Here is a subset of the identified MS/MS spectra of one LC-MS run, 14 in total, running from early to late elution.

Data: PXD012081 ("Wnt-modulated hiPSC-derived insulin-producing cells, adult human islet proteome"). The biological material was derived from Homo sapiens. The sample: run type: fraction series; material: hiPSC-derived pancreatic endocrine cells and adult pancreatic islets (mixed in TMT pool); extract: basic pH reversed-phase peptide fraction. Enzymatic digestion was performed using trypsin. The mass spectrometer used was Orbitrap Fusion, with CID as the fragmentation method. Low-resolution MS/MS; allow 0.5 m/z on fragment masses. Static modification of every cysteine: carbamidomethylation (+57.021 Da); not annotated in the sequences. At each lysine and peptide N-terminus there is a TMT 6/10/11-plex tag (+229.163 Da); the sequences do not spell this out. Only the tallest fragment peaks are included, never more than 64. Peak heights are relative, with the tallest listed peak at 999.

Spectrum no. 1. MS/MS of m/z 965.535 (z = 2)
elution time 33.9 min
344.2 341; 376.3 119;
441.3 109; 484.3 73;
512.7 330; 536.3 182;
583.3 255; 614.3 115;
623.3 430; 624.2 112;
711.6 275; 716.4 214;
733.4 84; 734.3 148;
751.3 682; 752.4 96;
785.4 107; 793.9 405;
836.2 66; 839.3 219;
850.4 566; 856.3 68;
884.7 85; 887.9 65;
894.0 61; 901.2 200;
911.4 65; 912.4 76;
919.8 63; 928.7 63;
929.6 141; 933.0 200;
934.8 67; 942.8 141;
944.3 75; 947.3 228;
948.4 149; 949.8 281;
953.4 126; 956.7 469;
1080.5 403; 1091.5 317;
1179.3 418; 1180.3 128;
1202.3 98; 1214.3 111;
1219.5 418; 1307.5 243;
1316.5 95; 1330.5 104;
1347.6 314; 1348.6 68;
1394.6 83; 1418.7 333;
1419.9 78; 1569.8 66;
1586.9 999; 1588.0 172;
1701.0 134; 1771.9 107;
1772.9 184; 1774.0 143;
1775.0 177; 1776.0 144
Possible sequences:
#1 NPAAQQQLVQSCK	confident, 99%
Chemical formula: C76[13C]8H142N22[15N]2O25S
Cleavages seen: 11 of 12
Organism: Homo sapiens
Matched peaks: 1586.9 y12, 751.3 y4, 850.4 y5, 956.7 p-H2O(2+), 623.3 y3, 1219.5 y8, 793.9 y12(2+), 1080.5 b8, 344.2 b1, 1418.7 y10, 1091.5 y7, 1347.6 y9, 583.3 b4, 1307.5 b10, 839.3 b6, 536.3 y2, 1588.0 y12+i, 734.3 y4-NH3, 376.3 y1, 624.2 y3+i, 441.3 b2, 752.4 y4+i, 733.4 y4-H2O, 1394.6 b11, 1419.9 y10+i, 484.3 a3, 1348.6 y9+i, 1569.8 y12-NH3

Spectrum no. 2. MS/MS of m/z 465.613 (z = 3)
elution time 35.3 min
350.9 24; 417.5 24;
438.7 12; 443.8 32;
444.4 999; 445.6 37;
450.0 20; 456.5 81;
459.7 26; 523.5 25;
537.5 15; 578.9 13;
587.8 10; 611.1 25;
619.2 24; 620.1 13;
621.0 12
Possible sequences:
#1 LKPEFM[+15.9949]R	probable, 90%
Chemical formula: C58[13C]8H109N13[15N]2O15S
Cleavages seen: 2 of 6
Matched peaks: 611.1 b6(2+), 350.9 b2(2+)

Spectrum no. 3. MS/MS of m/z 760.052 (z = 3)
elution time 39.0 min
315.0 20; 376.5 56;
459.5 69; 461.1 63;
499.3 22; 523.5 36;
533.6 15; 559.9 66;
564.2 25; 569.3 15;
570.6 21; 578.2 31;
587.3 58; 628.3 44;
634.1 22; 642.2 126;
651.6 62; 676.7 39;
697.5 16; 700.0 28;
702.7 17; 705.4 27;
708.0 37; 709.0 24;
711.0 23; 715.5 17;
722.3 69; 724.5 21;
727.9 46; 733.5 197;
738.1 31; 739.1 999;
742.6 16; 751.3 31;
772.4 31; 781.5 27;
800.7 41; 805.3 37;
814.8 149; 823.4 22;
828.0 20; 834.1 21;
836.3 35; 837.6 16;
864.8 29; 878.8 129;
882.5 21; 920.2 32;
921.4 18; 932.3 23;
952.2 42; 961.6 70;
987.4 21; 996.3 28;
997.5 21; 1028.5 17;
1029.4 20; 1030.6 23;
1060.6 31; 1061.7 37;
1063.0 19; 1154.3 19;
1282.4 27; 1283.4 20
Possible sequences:
#1 RLEYESFQCGQQM[+15.9949]K	confident, 99%
Chemical formula: C92[13C]8H158N24[15N]2O30S2
Cleavages seen: 6 of 13
Organism: Homo sapiens
Matched peaks: 814.8 b11(2+), 878.8 b12(2+), 642.2 b8(2+), 651.6 y3, 376.5 y1, 628.3 b3, 523.5 y2, 499.3 b2

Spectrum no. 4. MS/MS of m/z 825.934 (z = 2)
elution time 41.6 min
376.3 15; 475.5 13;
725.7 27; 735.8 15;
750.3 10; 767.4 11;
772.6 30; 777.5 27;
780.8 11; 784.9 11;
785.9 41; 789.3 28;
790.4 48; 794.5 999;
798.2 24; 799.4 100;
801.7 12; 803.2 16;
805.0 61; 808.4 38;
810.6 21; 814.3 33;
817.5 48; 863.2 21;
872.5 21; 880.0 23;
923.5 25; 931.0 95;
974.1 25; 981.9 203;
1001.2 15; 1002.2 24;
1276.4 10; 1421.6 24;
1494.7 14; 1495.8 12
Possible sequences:
#1 LCM[+15.9949]PDANEVK	probable, 90%
Chemical formula: C64[13C]8H121N15[15N]2O22S2
Cleavages seen: 2 of 9
Organism: Homo sapiens
Matched peaks: 772.6 y5-NH3, 789.3 y5, 376.3 y1

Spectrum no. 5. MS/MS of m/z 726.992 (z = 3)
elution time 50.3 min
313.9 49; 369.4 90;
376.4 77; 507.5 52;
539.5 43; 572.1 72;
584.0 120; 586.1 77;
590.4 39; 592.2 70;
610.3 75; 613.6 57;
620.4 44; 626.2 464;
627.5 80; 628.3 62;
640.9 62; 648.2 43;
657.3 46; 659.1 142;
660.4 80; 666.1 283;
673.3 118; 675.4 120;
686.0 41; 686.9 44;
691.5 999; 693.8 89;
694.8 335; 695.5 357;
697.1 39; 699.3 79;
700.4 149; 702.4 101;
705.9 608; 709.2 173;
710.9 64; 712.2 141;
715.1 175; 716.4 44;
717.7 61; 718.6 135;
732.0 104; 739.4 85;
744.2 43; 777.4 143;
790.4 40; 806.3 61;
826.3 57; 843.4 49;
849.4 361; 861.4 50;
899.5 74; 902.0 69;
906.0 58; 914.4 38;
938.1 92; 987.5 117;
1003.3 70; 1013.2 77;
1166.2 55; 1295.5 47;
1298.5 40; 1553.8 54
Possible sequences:
#1 CENTDPGYNCLPCPPR	probable, 90%
Chemical formula: C87[13C]4H140N25[15N]O30S3
Cleavages seen: 6 of 15
Organism: Homo sapiens
Matched peaks: 626.2 y5, 849.4 b5, 666.1 y11(2+), 777.4 b11(2+), 712.2 b10-H2O(2+), 584.0 b8(2+), 369.4 y3, 739.4 y6, 899.5 y7, 640.9 b9(2+), 906.0 b13(2+), 1553.8 b11, 507.5 y8(2+), 313.9 y5(2+), 716.4 b4-H2O

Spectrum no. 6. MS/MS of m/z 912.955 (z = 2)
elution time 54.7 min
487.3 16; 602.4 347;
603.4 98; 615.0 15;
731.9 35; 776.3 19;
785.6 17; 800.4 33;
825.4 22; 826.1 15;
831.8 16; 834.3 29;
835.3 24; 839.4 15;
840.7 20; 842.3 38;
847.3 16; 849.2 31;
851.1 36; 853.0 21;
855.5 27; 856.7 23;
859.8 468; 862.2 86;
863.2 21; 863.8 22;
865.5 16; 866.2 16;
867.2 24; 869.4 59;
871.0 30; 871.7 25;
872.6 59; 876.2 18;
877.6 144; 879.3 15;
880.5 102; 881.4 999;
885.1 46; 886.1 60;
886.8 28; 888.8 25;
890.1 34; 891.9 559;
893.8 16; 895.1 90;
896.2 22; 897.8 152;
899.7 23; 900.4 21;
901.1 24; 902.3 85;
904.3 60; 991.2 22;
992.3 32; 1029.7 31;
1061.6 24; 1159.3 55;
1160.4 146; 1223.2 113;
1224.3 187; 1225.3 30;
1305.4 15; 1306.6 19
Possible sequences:
#1 GSLDPYEGQEVM[+15.9949]VR	probable, 90%
Chemical formula: C75[13C]4H126N19[15N]O27S
Cleavages seen: 4 of 13
Organism: Homo sapiens
Matched peaks: 602.4 b4, 1223.2 y10, 603.4 b4+i, 862.2 b6, 1159.3 b9-NH3, 991.2 b7, 863.2 b6+i, 1305.4 b10

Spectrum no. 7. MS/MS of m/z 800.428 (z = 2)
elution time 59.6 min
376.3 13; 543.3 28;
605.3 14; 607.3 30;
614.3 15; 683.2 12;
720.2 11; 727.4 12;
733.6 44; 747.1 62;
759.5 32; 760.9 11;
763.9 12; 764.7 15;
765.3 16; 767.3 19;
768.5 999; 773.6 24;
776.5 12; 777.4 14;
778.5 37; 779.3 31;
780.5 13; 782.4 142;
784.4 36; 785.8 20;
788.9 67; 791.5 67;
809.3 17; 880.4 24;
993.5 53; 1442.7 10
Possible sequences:
#1 DM[+15.9949]DIAGFTQK	probable, 90%
Chemical formula: C64[13C]8H116N14[15N]2O22S
Cleavages seen: 4 of 9
Organism: Homo sapiens
Matched peaks: 993.5 y7, 607.3 b3, 880.4 y6, 605.3 y3, 376.3 y1

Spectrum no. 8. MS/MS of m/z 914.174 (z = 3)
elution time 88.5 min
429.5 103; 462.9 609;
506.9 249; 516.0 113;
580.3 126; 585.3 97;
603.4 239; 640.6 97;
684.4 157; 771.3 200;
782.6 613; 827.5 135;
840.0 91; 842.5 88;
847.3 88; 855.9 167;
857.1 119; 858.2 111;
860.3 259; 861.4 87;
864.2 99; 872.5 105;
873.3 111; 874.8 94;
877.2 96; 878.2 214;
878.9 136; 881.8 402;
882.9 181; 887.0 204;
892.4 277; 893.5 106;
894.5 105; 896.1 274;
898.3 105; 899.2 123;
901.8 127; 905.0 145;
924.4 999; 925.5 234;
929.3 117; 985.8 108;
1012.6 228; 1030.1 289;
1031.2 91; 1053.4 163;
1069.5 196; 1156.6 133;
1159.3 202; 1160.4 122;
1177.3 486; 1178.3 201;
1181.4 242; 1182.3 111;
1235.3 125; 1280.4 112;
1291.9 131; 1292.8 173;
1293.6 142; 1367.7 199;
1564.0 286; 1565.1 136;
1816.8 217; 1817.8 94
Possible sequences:
#1 AQSSPASATFPVSVQEPPTKPR	confident, 99%
Chemical formula: C116[13C]8H200N30[15N]2O37
Cleavages seen: 13 of 21
Organism: Homo sapiens
Matched peaks: 924.4 y6, 782.6 y12(2+), 462.9 y6(2+), 1177.3 b10, 1564.0 y12, 1181.4 y8, 603.4 b4, 925.5 y6+i, 1816.8 b16, 1178.3 b10+i, 771.3 b6, 1367.7 y10, 1069.5 y18(2+), 855.9 y13(2+), 1053.4 y7, 684.4 y10(2+), 1565.1 y12+i, 827.5 y5, 1156.6 y20(2+), 1235.3 b20(2+), 929.3 b8, 1280.4 y9, 1182.3 y8+i, 985.8 y16(2+), 585.3 b4-H2O, 1817.8 b16+i

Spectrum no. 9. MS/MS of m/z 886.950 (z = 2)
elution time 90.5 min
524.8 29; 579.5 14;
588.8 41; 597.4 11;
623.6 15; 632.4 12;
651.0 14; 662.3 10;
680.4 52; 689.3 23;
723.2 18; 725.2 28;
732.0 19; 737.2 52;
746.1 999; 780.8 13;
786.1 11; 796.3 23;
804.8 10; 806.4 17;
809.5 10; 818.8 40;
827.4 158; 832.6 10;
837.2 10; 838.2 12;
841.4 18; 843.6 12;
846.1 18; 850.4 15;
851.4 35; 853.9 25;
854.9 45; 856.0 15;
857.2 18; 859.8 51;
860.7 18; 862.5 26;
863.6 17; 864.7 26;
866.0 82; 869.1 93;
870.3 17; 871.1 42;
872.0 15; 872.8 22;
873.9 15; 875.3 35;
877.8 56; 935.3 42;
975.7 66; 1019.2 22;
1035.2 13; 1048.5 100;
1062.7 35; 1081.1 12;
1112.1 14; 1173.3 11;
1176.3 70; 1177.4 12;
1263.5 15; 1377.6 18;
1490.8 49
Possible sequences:
#1 LM[+15.9949]TTNEIQSNIYT	probable, 90%
Chemical formula: C73[13C]4H126N17[15N]O27S
Cleavages seen: 4 of 12
Organism: Homo sapiens
Matched peaks: 1048.5 b7, 1176.3 b8, 877.8 p-H2O(2+), 1490.8 b11, 935.3 b6, 725.2 y6, 1177.4 b8+i

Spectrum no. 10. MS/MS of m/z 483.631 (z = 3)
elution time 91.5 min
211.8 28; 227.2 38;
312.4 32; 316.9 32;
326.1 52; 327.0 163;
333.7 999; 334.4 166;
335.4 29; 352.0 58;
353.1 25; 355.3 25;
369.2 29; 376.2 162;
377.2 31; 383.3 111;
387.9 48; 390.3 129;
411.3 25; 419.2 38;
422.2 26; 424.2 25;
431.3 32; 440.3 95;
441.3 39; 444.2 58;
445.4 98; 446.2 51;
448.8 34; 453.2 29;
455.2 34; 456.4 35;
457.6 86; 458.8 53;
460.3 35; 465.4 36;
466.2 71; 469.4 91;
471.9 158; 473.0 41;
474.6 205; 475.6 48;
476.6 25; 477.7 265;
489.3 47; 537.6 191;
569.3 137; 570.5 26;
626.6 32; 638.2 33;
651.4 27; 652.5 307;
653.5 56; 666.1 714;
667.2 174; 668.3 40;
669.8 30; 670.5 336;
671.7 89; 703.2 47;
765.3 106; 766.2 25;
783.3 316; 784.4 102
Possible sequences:
#1 ILLTLPEQHR	confident, 99%
Chemical formula: C63[13C]4H114N17[15N]O17
Cleavages seen: 4 of 9
Organism: Homo sapiens
Matched peaks: 333.7 y5(2+), 666.1 y5, 670.5 b4, 783.3 b5, 652.5 b4-H2O, 477.7 p-H2O(3+), 667.2 y5+i, 390.3 y6(2+), 383.3 b5-H2O(2+), 784.4 b5+i, 440.3 y3, 653.5 b4-H2O+i, 441.3 y3+i, 456.4 b2

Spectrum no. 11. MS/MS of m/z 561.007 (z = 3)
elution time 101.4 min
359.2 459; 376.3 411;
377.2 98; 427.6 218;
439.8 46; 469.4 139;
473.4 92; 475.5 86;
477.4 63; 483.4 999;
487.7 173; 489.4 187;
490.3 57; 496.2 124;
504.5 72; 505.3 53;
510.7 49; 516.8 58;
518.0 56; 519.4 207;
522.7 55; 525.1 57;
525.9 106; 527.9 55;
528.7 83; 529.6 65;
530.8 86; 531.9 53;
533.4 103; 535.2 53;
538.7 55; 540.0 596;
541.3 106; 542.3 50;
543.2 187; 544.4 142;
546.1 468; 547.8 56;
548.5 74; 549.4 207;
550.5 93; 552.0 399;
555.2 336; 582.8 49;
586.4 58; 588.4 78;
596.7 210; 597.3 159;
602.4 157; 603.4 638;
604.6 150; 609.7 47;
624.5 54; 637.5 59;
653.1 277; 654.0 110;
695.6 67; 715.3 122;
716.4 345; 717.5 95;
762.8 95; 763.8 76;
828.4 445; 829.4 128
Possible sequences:
#1 NEEILHLNLK	confident, 99%
Chemical formula: C70[13C]8H131N17[15N]2O21
Cleavages seen: 8 of 9
Organism: Homo sapiens
Matched peaks: 483.4 b6(2+), 603.4 y3, 540.0 b7(2+), 828.4 b5, 376.3 y1, 716.4 y4, 555.2 p-H2O(3+), 427.6 y5(2+), 489.4 y2, 602.4 b3, 604.6 y3+i, 829.4 b5+i, 715.3 b4, 377.2 y1+i, 717.5 y4+i, 473.4 b2, 586.4 y3-NH3, 490.3 y2+i

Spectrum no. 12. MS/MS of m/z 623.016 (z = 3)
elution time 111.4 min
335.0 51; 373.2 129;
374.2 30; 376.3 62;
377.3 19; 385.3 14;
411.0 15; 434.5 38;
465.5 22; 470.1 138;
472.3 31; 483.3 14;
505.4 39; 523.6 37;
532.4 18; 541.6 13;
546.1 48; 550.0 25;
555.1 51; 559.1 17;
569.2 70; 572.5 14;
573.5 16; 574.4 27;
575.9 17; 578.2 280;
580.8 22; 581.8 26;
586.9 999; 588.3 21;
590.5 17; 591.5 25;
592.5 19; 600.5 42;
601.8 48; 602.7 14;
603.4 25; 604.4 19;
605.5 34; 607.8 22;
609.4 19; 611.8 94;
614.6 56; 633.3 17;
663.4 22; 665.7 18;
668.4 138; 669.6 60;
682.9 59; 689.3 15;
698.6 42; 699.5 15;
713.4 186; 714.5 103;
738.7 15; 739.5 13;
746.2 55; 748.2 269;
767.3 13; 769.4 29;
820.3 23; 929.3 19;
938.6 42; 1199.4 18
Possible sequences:
#1 VLGDVPGACTPVVPTR	probable, 90%
Chemical formula: C79[13C]4H140N21[15N]O24S
Cleavages seen: 7 of 15
Organism: Homo sapiens
Matched peaks: 578.2 y11(2+), 748.2 b13(2+), 713.4 y14(2+) or b5, 470.1 b8(2+), 668.4 y6, 373.2 y3, 669.6 y6+i, 614.6 b4, 335.0 y6(2+), 698.6 b12(2+), 938.6 b8, 600.5 b10(2+), 472.3 y4, 374.2 y3+i, 769.4 y7, 550.0 b9(2+), 591.5 b10-H2O(2+), 465.5 y8(2+)

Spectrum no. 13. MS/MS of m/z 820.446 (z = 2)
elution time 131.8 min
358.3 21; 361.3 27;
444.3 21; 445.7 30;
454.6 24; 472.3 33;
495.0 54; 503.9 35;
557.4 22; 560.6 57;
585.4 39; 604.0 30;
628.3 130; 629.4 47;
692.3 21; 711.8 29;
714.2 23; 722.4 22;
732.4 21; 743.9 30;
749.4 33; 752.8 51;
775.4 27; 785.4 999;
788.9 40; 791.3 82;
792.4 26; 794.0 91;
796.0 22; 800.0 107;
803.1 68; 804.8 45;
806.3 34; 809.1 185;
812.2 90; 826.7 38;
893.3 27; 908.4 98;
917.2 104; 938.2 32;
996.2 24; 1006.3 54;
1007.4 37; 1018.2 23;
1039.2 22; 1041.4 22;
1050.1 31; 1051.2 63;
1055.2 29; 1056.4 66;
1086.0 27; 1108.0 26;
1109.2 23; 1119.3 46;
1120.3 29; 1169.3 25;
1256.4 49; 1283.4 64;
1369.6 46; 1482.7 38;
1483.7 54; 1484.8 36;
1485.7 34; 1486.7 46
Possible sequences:
#1 QNIYCSLFLPR	probable, 90%
Chemical formula: C72[13C]4H119N18[15N]O19S
Cleavages seen: 4 of 10
Organism: Homo sapiens
Matched peaks: 628.3 y5-NH3, 908.4 b5, 629.4 y5-NH3+i, 585.4 b3, 472.3 b2, 557.4 a3, 444.3 a2, 732.4 y6, 358.3 b1

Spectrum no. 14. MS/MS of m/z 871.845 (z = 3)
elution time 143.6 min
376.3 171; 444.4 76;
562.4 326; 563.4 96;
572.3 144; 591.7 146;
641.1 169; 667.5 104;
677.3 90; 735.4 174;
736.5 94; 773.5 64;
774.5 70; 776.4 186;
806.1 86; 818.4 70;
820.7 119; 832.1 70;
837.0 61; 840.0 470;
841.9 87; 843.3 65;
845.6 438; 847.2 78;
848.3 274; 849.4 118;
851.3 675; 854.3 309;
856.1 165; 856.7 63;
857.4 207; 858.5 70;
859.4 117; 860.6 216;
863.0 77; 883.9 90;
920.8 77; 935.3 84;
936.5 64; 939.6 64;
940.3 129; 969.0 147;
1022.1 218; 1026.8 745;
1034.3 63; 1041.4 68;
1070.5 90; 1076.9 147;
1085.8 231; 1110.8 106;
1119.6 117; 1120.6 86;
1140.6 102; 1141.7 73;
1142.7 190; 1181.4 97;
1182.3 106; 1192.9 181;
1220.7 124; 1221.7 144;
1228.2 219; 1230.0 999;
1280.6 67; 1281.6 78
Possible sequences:
#1 TLQYLSQGNVVFKDSVK	confident, 99%
Chemical formula: C111[13C]12H200N25[15N]3O33
Cleavages seen: 11 of 16
Organism: Homo sapiens
Matched peaks: 1026.8 b14(2+), 840.0 y11(2+), 562.4 y3, 848.3 b5, 1085.8 y15(2+), 1022.1 y14(2+), 776.4 y10(2+), 735.4 b4, 376.3 y1, 641.1 y7(2+), 969.0 b13(2+), 572.3 b3, 940.3 y13(2+), 849.4 b5+i, 1119.6 b16(2+), 1110.8 b16-H2O(2+), 667.5 b10(2+), 563.4 y3+i, 736.5 b4+i, 1070.5 b15(2+), 677.3 y4, 883.9 y12(2+), 444.4 b2